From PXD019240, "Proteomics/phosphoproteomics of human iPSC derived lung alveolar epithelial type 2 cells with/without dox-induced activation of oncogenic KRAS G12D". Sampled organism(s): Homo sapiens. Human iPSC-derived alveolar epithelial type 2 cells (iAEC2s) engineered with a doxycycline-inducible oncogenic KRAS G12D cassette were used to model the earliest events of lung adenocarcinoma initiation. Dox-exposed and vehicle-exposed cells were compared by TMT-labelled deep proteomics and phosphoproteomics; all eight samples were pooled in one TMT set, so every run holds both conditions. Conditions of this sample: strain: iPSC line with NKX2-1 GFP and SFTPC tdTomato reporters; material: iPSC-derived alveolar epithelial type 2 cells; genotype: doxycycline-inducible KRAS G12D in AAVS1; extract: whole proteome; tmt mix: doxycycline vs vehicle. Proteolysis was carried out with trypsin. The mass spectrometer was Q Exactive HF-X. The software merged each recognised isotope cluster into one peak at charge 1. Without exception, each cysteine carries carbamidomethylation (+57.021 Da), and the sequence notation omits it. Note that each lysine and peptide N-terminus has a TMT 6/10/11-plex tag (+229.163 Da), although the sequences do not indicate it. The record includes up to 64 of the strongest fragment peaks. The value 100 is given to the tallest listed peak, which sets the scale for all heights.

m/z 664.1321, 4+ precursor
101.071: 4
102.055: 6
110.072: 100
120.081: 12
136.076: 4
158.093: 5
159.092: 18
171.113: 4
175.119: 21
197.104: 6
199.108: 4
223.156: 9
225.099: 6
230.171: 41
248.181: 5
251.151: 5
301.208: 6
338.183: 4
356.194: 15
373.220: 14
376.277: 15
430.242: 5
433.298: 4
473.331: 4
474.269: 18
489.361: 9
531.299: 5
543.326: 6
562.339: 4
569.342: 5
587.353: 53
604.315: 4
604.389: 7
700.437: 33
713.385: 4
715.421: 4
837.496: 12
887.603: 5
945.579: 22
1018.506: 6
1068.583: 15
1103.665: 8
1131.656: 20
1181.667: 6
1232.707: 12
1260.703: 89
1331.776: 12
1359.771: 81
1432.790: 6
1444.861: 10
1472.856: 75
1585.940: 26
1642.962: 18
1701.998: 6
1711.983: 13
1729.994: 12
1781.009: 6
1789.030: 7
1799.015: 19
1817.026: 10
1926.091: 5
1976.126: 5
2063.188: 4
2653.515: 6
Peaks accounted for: 102.055 -> imm E | 110.072 -> imm H | 158.093 -> y1-NH3 | 159.092 -> imm W | 171.113 -> int. IG | 175.119 -> y1 | 197.104 -> int. SH-CO | 199.108 -> int. TP | 223.156 -> int. HI-CO | 225.099 -> int. SH | 230.171 -> tag ion | 251.151 -> int. HI | 301.208 -> b1 | 338.183 -> int. SHI | 356.194 -> y3-NH3 | 373.220 -> y3 | 474.269 -> y4 | 531.299 -> b3 | 569.342 -> y5-H2O | 587.353 -> y5 | 700.437 -> y6 | 837.496 -> y7 | 945.579 -> b5 | 1068.583 -> y10 | 1103.665 -> a6 | 1131.656 -> b6 | 1181.667 -> y11 | 1232.707 -> a7 | 1260.703 -> b7 | 1331.776 -> a8 | 1359.771 -> b8 | 1444.861 -> a9 | 1472.856 -> b9 | 1585.940 -> b10 | 1642.962 -> b11 | 1701.998 -> a12 | 1711.983 -> b12-H2O | 1729.994 -> b12 | 1789.030 -> a13 | 1799.015 -> b13-H2O | 1817.026 -> b13 | 2653.515 -> parent
Match: ATEGKWEVLIGSSHILTPTR
Estimated probability: 99%
Not ruled out: none
Modifications: only the fixed ones
Elemental formula: C114[13C]8H199N29[15N]2O34
Calculated mass: 2652.5005 Da
Precursor mass error: -0.4 ppm
Explained intensity: 87%
From protein: Syntaxin-binding protein 2 (STXBP2, Q15833)
Position in protein: 556-575
Measured neutral mass: 2652.499 Da
Order not shown by the fragments: T2-E3, G4-K5, P18-T19